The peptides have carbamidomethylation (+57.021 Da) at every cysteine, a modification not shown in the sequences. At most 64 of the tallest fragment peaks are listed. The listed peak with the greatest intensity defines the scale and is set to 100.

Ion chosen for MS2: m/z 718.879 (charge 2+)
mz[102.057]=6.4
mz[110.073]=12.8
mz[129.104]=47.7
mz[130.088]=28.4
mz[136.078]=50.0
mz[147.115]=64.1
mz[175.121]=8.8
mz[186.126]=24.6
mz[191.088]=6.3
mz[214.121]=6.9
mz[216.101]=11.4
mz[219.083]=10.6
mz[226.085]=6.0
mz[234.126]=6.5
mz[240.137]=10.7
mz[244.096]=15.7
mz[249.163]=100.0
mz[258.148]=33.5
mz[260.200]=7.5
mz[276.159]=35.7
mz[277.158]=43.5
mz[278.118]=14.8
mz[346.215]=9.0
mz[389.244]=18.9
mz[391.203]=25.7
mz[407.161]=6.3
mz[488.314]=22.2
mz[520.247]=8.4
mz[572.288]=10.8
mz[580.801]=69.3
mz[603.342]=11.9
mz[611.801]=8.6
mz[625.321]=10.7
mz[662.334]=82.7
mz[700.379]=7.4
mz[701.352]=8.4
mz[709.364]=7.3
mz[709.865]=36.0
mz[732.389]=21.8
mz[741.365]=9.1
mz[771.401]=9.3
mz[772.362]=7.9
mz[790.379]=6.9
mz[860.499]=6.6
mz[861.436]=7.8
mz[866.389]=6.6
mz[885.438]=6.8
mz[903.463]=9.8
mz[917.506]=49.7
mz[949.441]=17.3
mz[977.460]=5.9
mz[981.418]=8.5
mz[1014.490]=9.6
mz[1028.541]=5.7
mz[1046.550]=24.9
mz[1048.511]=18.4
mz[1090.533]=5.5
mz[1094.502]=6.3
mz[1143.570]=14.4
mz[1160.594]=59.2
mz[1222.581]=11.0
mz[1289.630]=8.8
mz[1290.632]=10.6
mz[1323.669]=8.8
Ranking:
1. IYNEGKEDVLEK 0.99
Chemical formula: C63H101N15O23
Theoretical neutral mass: 1435.7195 Da
Intensity explained: 78%
Backbone bonds with an ion: 10 of 11
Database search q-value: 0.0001
Observed mass: 1435.743 Da
Peak annotations: 102.057 = imm(E); 129.104 = y1-H2O; 130.088 = y1-NH3; 136.078 = imm(Y); 147.115 = y1; 186.126 = int GK; 216.101 = int NE-CO; 226.085 = int NE-H2O; 244.096 = int NE; 249.163 = a2; 258.148 = y2-H2O; 276.159 = y2; 277.158 = b2; 278.118 = int YN; 389.244 = y3; 391.203 = b3; 407.161 = int YNE; 488.314 = y4; 520.247 = b4; 580.801 = y10^2; 603.342 = y5; 662.334 = y11^2; 709.865 = p-H2O^2; 732.389 = y6; 917.506 = y8; 949.441 = b8; 1028.541 = y9-H2O; 1046.550 = y9; 1048.511 = b9; 1160.594 = y10; 1290.632 = b11; 1323.669 = y11

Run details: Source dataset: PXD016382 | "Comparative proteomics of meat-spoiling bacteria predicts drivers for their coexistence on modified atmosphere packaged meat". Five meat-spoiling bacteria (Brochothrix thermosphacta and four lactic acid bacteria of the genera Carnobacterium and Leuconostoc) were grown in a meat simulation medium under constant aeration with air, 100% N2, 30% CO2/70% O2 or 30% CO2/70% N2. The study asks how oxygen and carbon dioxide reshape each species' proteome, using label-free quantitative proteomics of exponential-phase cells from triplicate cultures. The sample: material: bacterial cells; medium: meat simulation medium; time: exponential growth phase. Protein cleavage by trypsin. Instrument used: Q Exactive HF-X. Fragmentation used: HCD.